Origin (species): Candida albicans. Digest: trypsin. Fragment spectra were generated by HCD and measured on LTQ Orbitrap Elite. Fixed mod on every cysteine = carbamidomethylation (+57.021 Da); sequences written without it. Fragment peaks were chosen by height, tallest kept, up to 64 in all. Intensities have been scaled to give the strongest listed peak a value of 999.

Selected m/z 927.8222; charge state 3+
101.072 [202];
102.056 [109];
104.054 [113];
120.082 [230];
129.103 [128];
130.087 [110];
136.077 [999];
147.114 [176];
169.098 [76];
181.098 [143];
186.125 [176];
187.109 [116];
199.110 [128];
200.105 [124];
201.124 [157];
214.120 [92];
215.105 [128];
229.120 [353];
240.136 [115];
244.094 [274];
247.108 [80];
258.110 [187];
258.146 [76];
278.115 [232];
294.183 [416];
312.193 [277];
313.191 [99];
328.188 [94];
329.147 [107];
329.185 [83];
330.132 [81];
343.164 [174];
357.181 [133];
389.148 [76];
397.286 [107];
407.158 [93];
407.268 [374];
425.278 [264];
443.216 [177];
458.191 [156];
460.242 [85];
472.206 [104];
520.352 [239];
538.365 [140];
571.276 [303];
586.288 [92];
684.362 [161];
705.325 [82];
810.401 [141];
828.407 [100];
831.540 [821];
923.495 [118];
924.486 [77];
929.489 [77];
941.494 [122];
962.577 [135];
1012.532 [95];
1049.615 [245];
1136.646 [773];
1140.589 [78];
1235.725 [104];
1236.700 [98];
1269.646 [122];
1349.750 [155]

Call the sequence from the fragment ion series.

Neutral precursor mass: 2780.445 Da, from m/z 927.8222 at charge 3+.

Here is the y series, read from the C-terminus and starting from water plus a proton (19.018):
y1 147.114: +128.096 = K
y2 294.183: +147.069 = F
y3 407.268: +113.085 = L/I
y4 520.352: +113.084 = L/I
y ion 831.540: +311.188 = a gap, left open
y ion 962.577: +131.037 = M
y ion 1049.615: +87.038 = S
y ion 1136.646: +87.031 = S
y ion 1235.725: +99.079 = V
y ion 1349.750: +114.025 = N
From the final y ion to the whole peptide (MH+): 1431.70 = a gap, left open

In the b series, reading runs from the N-terminus and begins at a proton (1.007):
b2 229.120: +228.113 = a gap that may be D + L/I, or E + V, or M + P (this step gives no order)
b3 328.188: +99.068 = V
b4 443.216: +115.028 = D
b5 571.276: +128.060 = Q
b6 684.362: +113.086 = L/I
b8 828.407: +144.045 = a gap that may be G + S (this step gives no order)
b9 941.494: +113.087 = L/I
b10 1012.532: +71.038 = A
b11 1140.589: +128.057 = Q
b12 1269.646: +129.057 = E

Across the two ladders, b 1269.646 to the complement of y 1349.750: 163.06 = Y

These steps get as far as [gap 228.113]VDQL[gap 144.045]LAQEYNVSSM[gap 311.188]LLFK, leaving the gaps open. Read L as L or I.

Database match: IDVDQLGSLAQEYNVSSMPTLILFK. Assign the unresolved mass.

228.113 Da is ID, whose residues add up to 228.111.
144.045 Da is GS, whose residues add up to 144.053.
311.188 Da is PTL, whose residues add up to 311.185.
Total: 2780.431 Da calculated, 2780.445 Da from the precursor.

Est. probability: 99%
Ions assigned:
y1	147.114
y2	294.183
y3	407.268
y4	520.352
y7	831.540
y8	962.577
y9	1049.615
y10	1136.646
y11	1235.725
y12	1349.750
b2	229.120
b3	328.188
b4	443.216
b5	571.276
b6	684.362
b8	828.407
b9	941.494
b10	1012.532
b11	1140.589
b12	1269.646
y1-H2O	129.103
y1-NH3	130.087
b8-H2O	810.401
b9-H2O	923.495
b9-NH3	924.486
a2	201.124
internal VS-H2O	169.098
internal PT-H2O	181.098
internal NV-CO	186.125
internal VS	187.109
internal PT	199.110
internal AQ	200.105
internal NV	214.120
internal DV	215.105
internal LGS-H2O	240.136
internal DQ	244.094
internal QE	258.110
internal LGS	258.146
internal YN	278.115
internal PTL	312.193
internal LAQ	313.191
internal AQE	329.147
internal GSLA	329.185
internal DVD	330.132
internal VDQ	343.164
internal DQL	357.181
internal EYN-H2O	389.148
internal EYN	407.158
internal PTLI	425.278
internal DVDQ	458.191
internal PTLIL	538.365
immonium Q	101.072
immonium E	102.056
immonium M	104.054
immonium F	120.082
immonium Y	136.077